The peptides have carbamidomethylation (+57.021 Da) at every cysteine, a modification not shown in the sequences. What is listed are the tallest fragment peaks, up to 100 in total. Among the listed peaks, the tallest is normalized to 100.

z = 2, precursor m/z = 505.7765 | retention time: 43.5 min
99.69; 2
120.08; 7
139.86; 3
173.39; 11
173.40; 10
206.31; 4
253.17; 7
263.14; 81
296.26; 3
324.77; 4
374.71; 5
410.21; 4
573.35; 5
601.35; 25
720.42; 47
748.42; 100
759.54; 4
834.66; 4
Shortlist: {"LRPAYFPF": "55%"}
Explained peaks:
120.08	Imm-F
253.17	b2-NH3
263.14	y2
374.71	b6++
410.21	y3
601.35	b5
720.42	a6
748.42	b6

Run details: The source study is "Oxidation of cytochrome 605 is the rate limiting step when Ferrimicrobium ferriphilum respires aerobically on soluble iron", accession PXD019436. Organism of origin: Ferrimicrobium acidiphilum DSM 19497. Experimental condition: run type: fraction series; strain: DSM 19497; material: cells; fraction: basic reverse phase fraction 02. Protein cleavage by trypsin. Spectra were recorded on Orbitrap Fusion using HCD fragmentation.